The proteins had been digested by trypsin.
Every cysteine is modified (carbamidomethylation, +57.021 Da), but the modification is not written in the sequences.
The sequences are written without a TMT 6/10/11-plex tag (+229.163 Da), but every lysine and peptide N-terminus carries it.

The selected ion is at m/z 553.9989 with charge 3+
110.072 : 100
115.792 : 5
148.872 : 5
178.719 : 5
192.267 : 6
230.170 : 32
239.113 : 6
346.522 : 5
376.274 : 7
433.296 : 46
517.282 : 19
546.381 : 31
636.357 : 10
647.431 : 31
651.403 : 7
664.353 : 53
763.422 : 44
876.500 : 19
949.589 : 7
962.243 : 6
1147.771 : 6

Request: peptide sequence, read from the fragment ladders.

For the precursor at m/z 553.9989 in charge state 3+, the neutral mass is 1658.975 Da.

y ladder from the C-terminus, baseline water + proton = 19.018:
y1 376.274: +357.256 = K(+229.16)
y2 433.296: +57.022 = G
y3 546.381: +113.085 = L/I
y4 647.431: +101.050 = T
Step from the last y ion to MH+: 1012.55 = unidentified residues

b ions: N-terminus first, starting mass one proton (1.007):
b? 517.282: +516.275 = possibly T + W, after taking off the terminal +229.16 (order not shown)
b? 664.353: +147.071 = F
b? 763.422: +99.069 = V
b? 876.500: +113.078 = L/I

Joining the ladders at b 876.500 and y 647.431: 137.06 = H

From these steps alone: [516.275 Da]FVLHTLGK. L is written for L/I.

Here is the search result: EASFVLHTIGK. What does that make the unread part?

- [+229.1629]-EAS: calculated 516.275, observed 516.275
Whole peptide: calculated 1658.976 Da, measured 1658.975.

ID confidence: 0.99
Fragment annotation: 110.072 immonium H, 230.170 tag ion, 239.113 int(HT), 376.274 y1, 433.296 y2, 517.282 b3, 546.381 y3, 636.357 a4, 647.431 y4, 651.403 y10^2+, 664.353 b4, 763.422 b5, 876.500 b6